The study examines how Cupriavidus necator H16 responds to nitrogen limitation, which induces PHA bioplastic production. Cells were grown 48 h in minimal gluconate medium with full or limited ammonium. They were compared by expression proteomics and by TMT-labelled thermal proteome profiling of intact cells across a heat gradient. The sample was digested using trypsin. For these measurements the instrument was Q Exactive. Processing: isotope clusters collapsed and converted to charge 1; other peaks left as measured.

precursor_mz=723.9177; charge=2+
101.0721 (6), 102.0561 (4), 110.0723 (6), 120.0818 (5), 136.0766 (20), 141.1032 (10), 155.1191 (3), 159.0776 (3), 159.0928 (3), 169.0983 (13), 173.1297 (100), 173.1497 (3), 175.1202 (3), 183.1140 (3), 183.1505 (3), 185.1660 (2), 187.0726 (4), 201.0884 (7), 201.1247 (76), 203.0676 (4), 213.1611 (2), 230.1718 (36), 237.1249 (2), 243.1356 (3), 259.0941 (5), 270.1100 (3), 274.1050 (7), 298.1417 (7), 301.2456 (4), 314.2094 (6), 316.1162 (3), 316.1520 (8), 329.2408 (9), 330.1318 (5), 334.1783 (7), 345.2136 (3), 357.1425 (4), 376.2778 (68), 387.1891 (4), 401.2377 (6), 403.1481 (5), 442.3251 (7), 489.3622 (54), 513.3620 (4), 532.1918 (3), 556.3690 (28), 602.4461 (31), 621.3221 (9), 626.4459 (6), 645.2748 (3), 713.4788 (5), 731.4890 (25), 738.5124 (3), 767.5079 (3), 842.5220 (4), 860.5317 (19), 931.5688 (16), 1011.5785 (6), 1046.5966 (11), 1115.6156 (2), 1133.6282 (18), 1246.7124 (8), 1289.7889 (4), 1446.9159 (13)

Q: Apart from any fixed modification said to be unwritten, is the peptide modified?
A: Yes, the peptide has a TMT 6/10/11-plex tag on K11.

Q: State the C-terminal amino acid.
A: Lysine, K.

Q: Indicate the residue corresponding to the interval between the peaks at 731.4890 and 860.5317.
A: The separation is 129.0427, consistent with glutamate (E) at residue mass 129.0426.

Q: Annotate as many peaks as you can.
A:
* 376.2778 = y1
* 489.3622 = y2
* 602.4461 = y3
* 731.4890 = y4
* 860.5317 = y5
* 931.5688 = y6
* 1046.5966 = y7
* 1133.6282 = y8
* 1246.7124 = y9
* 201.1247 = b2
* 314.2094 = b3
* 401.2377 = b4
* 713.4788 = y4-H2O
* 842.5220 = y5-H2O
* 1115.6156 = y8-H2O
* 183.1140 = b2-H2O
* 173.1297 = a2
* 159.0776 = internal DA-CO
* 185.1660 = internal VL-CO
* 187.0726 = internal DA
* 201.0884 = internal AE
* 203.0676 = internal SD
* 213.1611 = internal VL
* 243.1356 = internal EL
* 259.0941 = internal EE
* 274.1050 = internal SDA
* 298.1417 = internal LSD-H2O
* 316.1162 = internal DAE
* 316.1520 = internal LSD
* 330.1318 = internal AEE
* 387.1891 = internal LSDA
* 403.1481 = internal SDAE
* 102.0561 = immonium E
* 230.1718 = tag ion

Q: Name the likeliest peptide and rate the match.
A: TVLSDAEELLK[+229.1629]
ID confidence: 0.99

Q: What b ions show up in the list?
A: b2, b3 and b4.